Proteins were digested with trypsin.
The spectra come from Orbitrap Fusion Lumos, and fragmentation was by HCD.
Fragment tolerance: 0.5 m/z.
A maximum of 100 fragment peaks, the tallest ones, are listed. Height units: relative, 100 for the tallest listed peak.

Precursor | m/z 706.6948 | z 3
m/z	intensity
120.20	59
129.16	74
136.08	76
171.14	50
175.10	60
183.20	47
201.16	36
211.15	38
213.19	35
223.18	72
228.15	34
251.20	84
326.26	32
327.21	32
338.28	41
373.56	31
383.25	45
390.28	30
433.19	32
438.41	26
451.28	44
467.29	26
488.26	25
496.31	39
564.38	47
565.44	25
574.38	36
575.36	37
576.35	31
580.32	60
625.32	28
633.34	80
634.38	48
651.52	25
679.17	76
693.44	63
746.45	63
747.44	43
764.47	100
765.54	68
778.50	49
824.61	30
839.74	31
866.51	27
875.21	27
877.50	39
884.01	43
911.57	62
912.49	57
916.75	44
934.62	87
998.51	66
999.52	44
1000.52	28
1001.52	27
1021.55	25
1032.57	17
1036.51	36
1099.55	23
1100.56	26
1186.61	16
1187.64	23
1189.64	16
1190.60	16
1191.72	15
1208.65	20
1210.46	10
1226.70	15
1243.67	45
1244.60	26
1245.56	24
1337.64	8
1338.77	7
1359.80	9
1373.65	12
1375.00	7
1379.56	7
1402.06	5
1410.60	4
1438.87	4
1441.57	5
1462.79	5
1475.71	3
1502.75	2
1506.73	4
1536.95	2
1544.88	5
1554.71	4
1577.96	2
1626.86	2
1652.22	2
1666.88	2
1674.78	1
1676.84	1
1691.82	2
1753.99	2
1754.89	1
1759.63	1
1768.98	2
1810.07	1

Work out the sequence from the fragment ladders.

The precursor sits at m/z 706.6948 with charge 3+, so the neutral mass is 2117.063 Da.

Take water plus a proton (19.018) as the start and read the y series from the C-terminus:
y1 175.10: +156.08 = R
y2 338.28: +163.18 = Y
y3 451.28: +113.00 = L/I
y4 564.38: +113.10 = L/I
y5 693.44: +129.06 = E
y6 764.47: +71.03 = A
y7 911.57: +147.10 = F
y8 998.51: +86.94 = S
y9 1099.55: +101.04 = T
y10 1186.61: +87.06 = S
y11 1243.67: +57.06 = G
Step from the final y ion to the whole peptide (MH+): 874.40 = an unassigned stretch

b series, N-terminal end first, starting from the mass of a proton (1.007):
b2 251.20: +250.19 = a mass that would fit C + F, or C + M(+15.99), or H + L/I, or S + Y
b 633.34: +382.14 = an unassigned stretch
b 746.45: +113.11 = L/I
b 1554.71: +808.26 = an unassigned stretch

Joining the ladders at b 746.45 and y 1243.67: 128.96 = E

What the steps support is (250.19 Da)(382.14 Da)LEGSTSFAELLYR; they leave the rest open. Read L as L or I.

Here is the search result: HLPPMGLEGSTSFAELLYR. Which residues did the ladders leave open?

Gap 250.19 -> HL (250.143)
Gap 382.14 -> PPMG (382.167)
The peptide's calculated mass is 2117.062 Da.

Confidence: 0.99
Annotated peaks: y1 +R = 175.10; y2 +Y = 338.28; y3 +L = 451.28; y4 +L = 564.38; y5 +E = 693.44; y6 +A = 764.47; y7 +F = 911.57; y8 +S = 998.51; y9 +T = 1099.55; y10 +S = 1186.61; y11 +G = 1243.67; y17++ = 934.62; b2 +HL = 251.20; b6 = 633.34; b7 +L = 746.45; b8++ +E = 438.41; b15 = 1554.71; y3-H2O = 433.19; y11-NH3 = 1226.70; y16-NH3 = 1753.99; b12-H2O = 1189.64; a2 or b4++ = 223.18; imm. F = 120.20; imm. Y = 136.08; y8 isotope = 999.52; y11 isotope = 1244.60; y16-NH3 isotope = 1754.89